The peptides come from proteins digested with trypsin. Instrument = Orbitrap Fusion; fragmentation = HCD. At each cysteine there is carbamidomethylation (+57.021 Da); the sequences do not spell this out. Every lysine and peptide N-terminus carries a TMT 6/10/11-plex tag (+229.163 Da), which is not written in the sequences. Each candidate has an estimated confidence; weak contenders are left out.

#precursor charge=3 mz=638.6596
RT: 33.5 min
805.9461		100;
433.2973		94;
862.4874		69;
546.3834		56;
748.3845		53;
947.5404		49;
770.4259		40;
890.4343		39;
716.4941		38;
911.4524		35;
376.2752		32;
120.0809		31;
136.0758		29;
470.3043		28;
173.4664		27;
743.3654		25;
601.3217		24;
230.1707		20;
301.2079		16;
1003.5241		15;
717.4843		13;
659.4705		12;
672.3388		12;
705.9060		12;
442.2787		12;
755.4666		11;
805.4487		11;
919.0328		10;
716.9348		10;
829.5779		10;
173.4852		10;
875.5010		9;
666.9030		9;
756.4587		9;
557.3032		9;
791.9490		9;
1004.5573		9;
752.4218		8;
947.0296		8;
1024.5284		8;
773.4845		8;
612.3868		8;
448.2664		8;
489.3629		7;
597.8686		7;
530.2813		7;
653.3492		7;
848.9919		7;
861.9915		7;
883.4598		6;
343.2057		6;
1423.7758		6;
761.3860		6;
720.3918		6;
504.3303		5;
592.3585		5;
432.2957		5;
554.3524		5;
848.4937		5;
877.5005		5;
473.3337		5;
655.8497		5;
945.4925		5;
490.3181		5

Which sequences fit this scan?
ADNAFYIFADDVAPR
How sure: almost certain, 99%

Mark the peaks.
b5 (748.38), y8 (890.43), b6 (911.45), F immonium (120.08), Y immonium (136.08), y7 (743.37), b4 (601.32), intact tag (230.17), b1 (301.21), y9 (1003.52), y6 (672.34), y4 (442.28), y5 (557.30), b7 (1024.53), b3 (530.28), y3 (343.21), a5 (720.39)

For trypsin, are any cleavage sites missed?
Zero.

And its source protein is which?
Splicing factor 3B subunit 3 (CHLRE_08g372800v5, A0A2K3DHC5), residues 1015 to 1029.